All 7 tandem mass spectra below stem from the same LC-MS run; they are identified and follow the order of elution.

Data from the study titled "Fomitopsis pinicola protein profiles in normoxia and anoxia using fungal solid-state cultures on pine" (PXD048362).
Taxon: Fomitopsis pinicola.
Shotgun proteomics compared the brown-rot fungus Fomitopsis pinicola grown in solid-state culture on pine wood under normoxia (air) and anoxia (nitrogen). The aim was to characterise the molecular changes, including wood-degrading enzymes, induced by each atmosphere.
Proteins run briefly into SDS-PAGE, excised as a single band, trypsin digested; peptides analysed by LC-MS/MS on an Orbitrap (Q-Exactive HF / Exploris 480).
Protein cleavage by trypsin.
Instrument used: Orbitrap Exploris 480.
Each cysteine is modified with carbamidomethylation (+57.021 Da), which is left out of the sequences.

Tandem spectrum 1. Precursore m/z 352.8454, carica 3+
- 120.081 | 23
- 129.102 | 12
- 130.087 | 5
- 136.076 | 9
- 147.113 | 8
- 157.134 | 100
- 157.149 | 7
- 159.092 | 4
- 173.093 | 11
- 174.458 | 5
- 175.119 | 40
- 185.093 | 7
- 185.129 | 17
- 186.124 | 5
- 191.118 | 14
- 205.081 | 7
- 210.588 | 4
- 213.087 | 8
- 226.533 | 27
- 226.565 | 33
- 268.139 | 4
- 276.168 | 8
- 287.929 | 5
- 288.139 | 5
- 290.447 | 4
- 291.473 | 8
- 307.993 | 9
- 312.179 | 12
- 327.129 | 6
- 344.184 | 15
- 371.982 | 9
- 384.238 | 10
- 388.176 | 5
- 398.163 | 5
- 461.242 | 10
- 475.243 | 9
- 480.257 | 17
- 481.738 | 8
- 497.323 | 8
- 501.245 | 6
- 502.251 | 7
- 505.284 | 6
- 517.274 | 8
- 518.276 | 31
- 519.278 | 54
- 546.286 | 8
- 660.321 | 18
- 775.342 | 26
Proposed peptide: AIPDNAYHR (confidence 0.99)
Intensity explained: 39%
Ion assignments:
- 120.081 | 23 "?"
- 129.102 | 12 "?"
- 130.087 | 5 "?"
- 136.076 | 9 "immonium Y"
- 147.113 | 8 "?"
- 157.134 | 100 "a2"
- 157.149 | 7 "?"
- 159.092 | 4 "?"
- 173.093 | 11 "?"
- 174.458 | 5 "?"
- 175.119 | 40 "y1"
- 185.093 | 7 "?"
- 185.129 | 17 "b2"
- 186.124 | 5 "?"
- 191.118 | 14 "?"
- 205.081 | 7 "?"
- 210.588 | 4 "?"
- 213.087 | 8 "?"
- 226.533 | 27 "?"
- 226.565 | 33 "?"
- 268.139 | 4 "?"
- 276.168 | 8 "?"
- 287.929 | 5 "?"
- 288.139 | 5 "?"
- 290.447 | 4 "?"
- 291.473 | 8 "y7^3"
- 307.993 | 9 "?"
- 312.179 | 12 "y2"
- 327.129 | 6 "int(PDN)"
- 344.184 | 15 "?"
- 371.982 | 9 "?"
- 384.238 | 10 "?"
- 388.176 | 5 "y6^2"
- 398.163 | 5 "?"
- 461.242 | 10 "?"
- 475.243 | 9 "y3"
- 480.257 | 17 "?"
- 481.738 | 8 "?"
- 497.323 | 8 "?"
- 501.245 | 6 "?"
- 502.251 | 7 "?"
- 505.284 | 6 "?"
- 517.274 | 8 "?"
- 518.276 | 31 "?"
- 519.278 | 54 "?"
- 546.286 | 8 "y4"
- 660.321 | 18 "y5"
- 775.342 | 26 "y6"

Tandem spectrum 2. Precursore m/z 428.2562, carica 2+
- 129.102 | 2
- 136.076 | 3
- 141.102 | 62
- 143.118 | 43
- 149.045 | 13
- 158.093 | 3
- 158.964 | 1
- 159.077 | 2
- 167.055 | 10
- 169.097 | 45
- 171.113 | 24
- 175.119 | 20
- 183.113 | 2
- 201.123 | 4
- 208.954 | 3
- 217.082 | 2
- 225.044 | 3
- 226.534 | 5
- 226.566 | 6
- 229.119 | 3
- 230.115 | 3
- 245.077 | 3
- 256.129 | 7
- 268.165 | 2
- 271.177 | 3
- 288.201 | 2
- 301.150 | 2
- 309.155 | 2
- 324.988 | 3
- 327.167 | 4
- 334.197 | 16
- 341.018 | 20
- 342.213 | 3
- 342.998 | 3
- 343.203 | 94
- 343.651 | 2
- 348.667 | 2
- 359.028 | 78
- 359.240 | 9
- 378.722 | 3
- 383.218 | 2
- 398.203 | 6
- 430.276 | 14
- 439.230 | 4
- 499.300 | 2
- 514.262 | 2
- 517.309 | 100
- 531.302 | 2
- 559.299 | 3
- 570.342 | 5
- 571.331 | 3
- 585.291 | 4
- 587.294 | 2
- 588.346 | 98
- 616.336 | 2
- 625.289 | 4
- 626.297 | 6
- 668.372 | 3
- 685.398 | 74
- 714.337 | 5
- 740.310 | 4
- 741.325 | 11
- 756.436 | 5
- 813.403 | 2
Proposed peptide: VAPASAAIR (confidence 0.99)
Intensity explained: 74%
Ion assignments:
- 129.102 | 2 "?"
- 136.076 | 3 "?"
- 141.102 | 62 "int(AP-28)"
- 143.118 | 43 "a2"
- 149.045 | 13 "?"
- 158.093 | 3 "y1-17"
- 158.964 | 1 "?"
- 159.077 | 2 "int(AS)"
- 167.055 | 10 "?"
- 169.097 | 45 "int(AP)"
- 171.113 | 24 "b2"
- 175.119 | 20 "y1"
- 183.113 | 2 "?"
- 201.123 | 4 "?"
- 208.954 | 3 "?"
- 217.082 | 2 "?"
- 225.044 | 3 "?"
- 226.534 | 5 "?"
- 226.566 | 6 "?"
- 229.119 | 3 "?"
- 230.115 | 3 "int(ASA)"
- 245.077 | 3 "?"
- 256.129 | 7 "int(PAS)"
- 268.165 | 2 "b3"
- 271.177 | 3 "y2-17"
- 288.201 | 2 "y2"
- 301.150 | 2 "int(ASAA)"
- 309.155 | 2 "?"
- 324.988 | 3 "?"
- 327.167 | 4 "int(APAS)"
- 334.197 | 16 "y7-18^2"
- 341.018 | 20 "?"
- 342.213 | 3 "y3-17"
- 342.998 | 3 "?"
- 343.203 | 94 "y7^2"
- 343.651 | 2 "?"
- 348.667 | 2 "?"
- 359.028 | 78 "?"
- 359.240 | 9 "y3"
- 378.722 | 3 "y8^2"
- 383.218 | 2 "?"
- 398.203 | 6 "int(PASAA)"
- 430.276 | 14 "y4"
- 439.230 | 4 "?"
- 499.300 | 2 "y5-18"
- 514.262 | 2 "?"
- 517.309 | 100 "y5"
- 531.302 | 2 "?"
- 559.299 | 3 "?"
- 570.342 | 5 "?"
- 571.331 | 3 "?"
- 585.291 | 4 "?"
- 587.294 | 2 "?"
- 588.346 | 98 "y6"
- 616.336 | 2 "?"
- 625.289 | 4 "?"
- 626.297 | 6 "?"
- 668.372 | 3 "y7-17"
- 685.398 | 74 "y7"
- 714.337 | 5 "?"
- 740.310 | 4 "?"
- 741.325 | 11 "?"
- 756.436 | 5 "y8"
- 813.403 | 2 "?"

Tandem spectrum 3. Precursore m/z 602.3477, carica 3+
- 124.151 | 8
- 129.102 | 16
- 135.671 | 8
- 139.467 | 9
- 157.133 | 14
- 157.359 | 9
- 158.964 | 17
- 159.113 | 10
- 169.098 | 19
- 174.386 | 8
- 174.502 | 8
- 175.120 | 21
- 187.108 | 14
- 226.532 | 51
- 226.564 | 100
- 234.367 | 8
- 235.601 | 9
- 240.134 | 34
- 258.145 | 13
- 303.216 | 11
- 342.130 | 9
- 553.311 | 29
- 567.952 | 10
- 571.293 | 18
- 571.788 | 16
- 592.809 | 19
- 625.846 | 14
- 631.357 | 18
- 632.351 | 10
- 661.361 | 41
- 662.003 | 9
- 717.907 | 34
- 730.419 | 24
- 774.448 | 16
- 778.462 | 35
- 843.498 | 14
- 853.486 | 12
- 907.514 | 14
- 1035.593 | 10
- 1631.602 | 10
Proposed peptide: VSAILASQKEPKPSPPR (confidence 0.99)
Intensity explained: 42%
Ion assignments:
- 124.151 | 8 "?"
- 129.102 | 16 "?"
- 135.671 | 8 "?"
- 139.467 | 9 "?"
- 157.133 | 14 "?"
- 157.359 | 9 "?"
- 158.964 | 17 "?"
- 159.113 | 10 "a2"
- 169.098 | 19 "b2-18"
- 174.386 | 8 "?"
- 174.502 | 8 "?"
- 175.120 | 21 "y1"
- 187.108 | 14 "b2"
- 226.532 | 51 "?"
- 226.564 | 100 "?"
- 234.367 | 8 "?"
- 235.601 | 9 "?"
- 240.134 | 34 "b3-18"
- 258.145 | 13 "b3"
- 303.216 | 11 "?"
- 342.130 | 9 "?"
- 553.311 | 29 "y5"
- 567.952 | 10 "?"
- 571.293 | 18 "?"
- 571.788 | 16 "?"
- 592.809 | 19 "?"
- 625.846 | 14 "y11^2"
- 631.357 | 18 "?"
- 632.351 | 10 "?"
- 661.361 | 41 "y12^2"
- 662.003 | 9 "?"
- 717.907 | 34 "y13^2"
- 730.419 | 24 "?"
- 774.448 | 16 "y14^2"
- 778.462 | 35 "y7"
- 843.498 | 14 "?"
- 853.486 | 12 "y16^2"
- 907.514 | 14 "y8"
- 1035.593 | 10 "y9"
- 1631.602 | 10 "?"

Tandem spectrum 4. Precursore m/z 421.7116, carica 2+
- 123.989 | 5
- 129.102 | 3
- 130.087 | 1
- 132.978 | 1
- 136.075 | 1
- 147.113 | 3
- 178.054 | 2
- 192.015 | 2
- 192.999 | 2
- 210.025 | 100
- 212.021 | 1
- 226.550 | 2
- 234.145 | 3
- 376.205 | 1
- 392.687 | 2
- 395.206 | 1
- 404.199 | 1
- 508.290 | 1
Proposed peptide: NGYLYGR (confidence 0.90)
Intensity explained: 3%
Ion assignments:
- 123.989 | 5 "?"
- 129.102 | 3 "?"
- 130.087 | 1 "?"
- 132.978 | 1 "?"
- 136.075 | 1 "immonium Y"
- 147.113 | 3 "?"
- 178.054 | 2 "?"
- 192.015 | 2 "?"
- 192.999 | 2 "?"
- 210.025 | 100 "?"
- 212.021 | 1 "?"
- 226.550 | 2 "?"
- 234.145 | 3 "?"
- 376.205 | 1 "?"
- 392.687 | 2 "?"
- 395.206 | 1 "y3"
- 404.199 | 1 "?"
- 508.290 | 1 "y4"

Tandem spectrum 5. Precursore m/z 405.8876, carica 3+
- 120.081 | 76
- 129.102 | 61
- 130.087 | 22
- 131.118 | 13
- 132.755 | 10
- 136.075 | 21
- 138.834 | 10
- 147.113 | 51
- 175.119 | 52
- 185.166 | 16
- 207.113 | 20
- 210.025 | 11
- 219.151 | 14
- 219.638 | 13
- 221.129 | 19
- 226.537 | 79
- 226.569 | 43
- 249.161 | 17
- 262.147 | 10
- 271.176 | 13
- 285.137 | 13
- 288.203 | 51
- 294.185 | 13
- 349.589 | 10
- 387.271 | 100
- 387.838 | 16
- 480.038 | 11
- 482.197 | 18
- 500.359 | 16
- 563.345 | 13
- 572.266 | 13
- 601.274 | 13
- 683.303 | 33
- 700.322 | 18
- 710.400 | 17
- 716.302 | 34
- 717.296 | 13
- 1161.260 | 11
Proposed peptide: SFHTQDIVIR (confidence 0.99)
Intensity explained: 40%
Ion assignments:
- 120.081 | 76 "immonium F"
- 129.102 | 61 "?"
- 130.087 | 22 "?"
- 131.118 | 13 "?"
- 132.755 | 10 "?"
- 136.075 | 21 "?"
- 138.834 | 10 "?"
- 147.113 | 51 "?"
- 175.119 | 52 "y1"
- 185.166 | 16 "?"
- 207.113 | 20 "a2"
- 210.025 | 11 "?"
- 219.151 | 14 "?"
- 219.638 | 13 "?"
- 221.129 | 19 "?"
- 226.537 | 79 "?"
- 226.569 | 43 "?"
- 249.161 | 17 "?"
- 262.147 | 10 "?"
- 271.176 | 13 "y2-17"
- 285.137 | 13 "?"
- 288.203 | 51 "y2"
- 294.185 | 13 "?"
- 349.589 | 10 "?"
- 387.271 | 100 "y3"
- 387.838 | 16 "?"
- 480.038 | 11 "?"
- 482.197 | 18 "int(HTQD)"
- 500.359 | 16 "y4"
- 563.345 | 13 "?"
- 572.266 | 13 "?"
- 601.274 | 13 "b5"
- 683.303 | 33 "?"
- 700.322 | 18 "?"
- 710.400 | 17 "?"
- 716.302 | 34 "b6"
- 717.296 | 13 "?"
- 1161.260 | 11 "?"

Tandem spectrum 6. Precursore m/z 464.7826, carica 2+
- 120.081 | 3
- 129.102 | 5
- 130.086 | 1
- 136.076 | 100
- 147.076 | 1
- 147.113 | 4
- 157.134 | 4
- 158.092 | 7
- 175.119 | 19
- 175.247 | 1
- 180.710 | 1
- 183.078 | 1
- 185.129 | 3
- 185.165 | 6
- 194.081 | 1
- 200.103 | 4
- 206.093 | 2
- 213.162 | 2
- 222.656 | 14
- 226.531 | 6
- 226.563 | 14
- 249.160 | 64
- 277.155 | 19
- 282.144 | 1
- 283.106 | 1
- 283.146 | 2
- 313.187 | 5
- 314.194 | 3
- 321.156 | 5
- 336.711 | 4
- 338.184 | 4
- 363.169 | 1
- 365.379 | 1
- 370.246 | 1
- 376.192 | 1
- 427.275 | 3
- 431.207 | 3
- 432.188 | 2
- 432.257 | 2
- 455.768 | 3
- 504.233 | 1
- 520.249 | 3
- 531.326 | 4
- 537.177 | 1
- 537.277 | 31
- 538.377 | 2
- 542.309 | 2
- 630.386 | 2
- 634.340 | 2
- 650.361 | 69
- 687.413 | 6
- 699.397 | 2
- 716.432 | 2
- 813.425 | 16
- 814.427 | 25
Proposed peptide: GAIGVVISGR (confidence 0.90)
Intensity explained: 8%
Ion assignments:
- 120.081 | 3 "?"
- 129.102 | 5 "?"
- 130.086 | 1 "?"
- 136.076 | 100 "?"
- 147.076 | 1 "?"
- 147.113 | 4 "?"
- 157.134 | 4 "?"
- 158.092 | 7 "y1-17"
- 175.119 | 19 "y1"
- 175.247 | 1 "?"
- 180.710 | 1 "?"
- 183.078 | 1 "?"
- 185.129 | 3 "?"
- 185.165 | 6 "?"
- 194.081 | 1 "?"
- 200.103 | 4 "?"
- 206.093 | 2 "?"
- 213.162 | 2 "?"
- 222.656 | 14 "?"
- 226.531 | 6 "?"
- 226.563 | 14 "?"
- 249.160 | 64 "?"
- 277.155 | 19 "?"
- 282.144 | 1 "?"
- 283.106 | 1 "?"
- 283.146 | 2 "?"
- 313.187 | 5 "?"
- 314.194 | 3 "?"
- 321.156 | 5 "?"
- 336.711 | 4 "?"
- 338.184 | 4 "?"
- 363.169 | 1 "?"
- 365.379 | 1 "?"
- 370.246 | 1 "?"
- 376.192 | 1 "?"
- 427.275 | 3 "?"
- 431.207 | 3 "?"
- 432.188 | 2 "?"
- 432.257 | 2 "y4"
- 455.768 | 3 "?"
- 504.233 | 1 "?"
- 520.249 | 3 "?"
- 531.326 | 4 "y5"
- 537.177 | 1 "?"
- 537.277 | 31 "?"
- 538.377 | 2 "?"
- 542.309 | 2 "?"
- 630.386 | 2 "y6"
- 634.340 | 2 "?"
- 650.361 | 69 "?"
- 687.413 | 6 "y7"
- 699.397 | 2 "?"
- 716.432 | 2 "?"
- 813.425 | 16 "?"
- 814.427 | 25 "?"

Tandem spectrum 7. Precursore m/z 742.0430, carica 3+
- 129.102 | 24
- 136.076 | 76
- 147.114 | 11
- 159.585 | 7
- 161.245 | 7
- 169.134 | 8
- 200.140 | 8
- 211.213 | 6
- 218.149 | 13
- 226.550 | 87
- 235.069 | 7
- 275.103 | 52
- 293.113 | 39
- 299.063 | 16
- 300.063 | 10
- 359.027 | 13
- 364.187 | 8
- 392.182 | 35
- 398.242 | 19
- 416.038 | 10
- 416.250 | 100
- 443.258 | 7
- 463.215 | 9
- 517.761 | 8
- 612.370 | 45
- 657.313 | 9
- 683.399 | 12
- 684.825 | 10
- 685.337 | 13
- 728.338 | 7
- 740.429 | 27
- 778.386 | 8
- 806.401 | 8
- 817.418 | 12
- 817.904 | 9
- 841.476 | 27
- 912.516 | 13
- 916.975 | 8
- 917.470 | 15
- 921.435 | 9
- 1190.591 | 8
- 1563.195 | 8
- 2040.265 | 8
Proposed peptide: (ac)-SYVAKGEKEYDATGAPVPTAK (confidence 0.99)
Intensity explained: 66%
Ion assignments:
- 129.102 | 24 "y1-18"
- 136.076 | 76 "immonium Y"
- 147.114 | 11 "y1"
- 159.585 | 7 "?"
- 161.245 | 7 "?"
- 169.134 | 8 "?"
- 200.140 | 8 "y2-18"
- 211.213 | 6 "?"
- 218.149 | 13 "y2"
- 226.550 | 87 "?"
- 235.069 | 7 "?"
- 275.103 | 52 "b2-18"
- 293.113 | 39 "b2"
- 299.063 | 16 "?"
- 300.063 | 10 "?"
- 359.027 | 13 "?"
- 364.187 | 8 "a3"
- 392.182 | 35 "b3"
- 398.242 | 19 "y4-18"
- 416.038 | 10 "?"
- 416.250 | 100 "y4"
- 443.258 | 7 "int(KGEK)"
- 463.215 | 9 "b4"
- 517.761 | 8 "b9^2"
- 612.370 | 45 "y6"
- 657.313 | 9 "?"
- 683.399 | 12 "?"
- 684.825 | 10 "?"
- 685.337 | 13 "?"
- 728.338 | 7 "?"
- 740.429 | 27 "y8"
- 778.386 | 8 "?"
- 806.401 | 8 "?"
- 817.418 | 12 "?"
- 817.904 | 9 "?"
- 841.476 | 27 "y9"
- 912.516 | 13 "y10"
- 916.975 | 8 "y18^2"
- 917.470 | 15 "y18^2 isotope"
- 921.435 | 9 "?"
- 1190.591 | 8 "y12"
- 1563.195 | 8 "?"
- 2040.265 | 8 "?"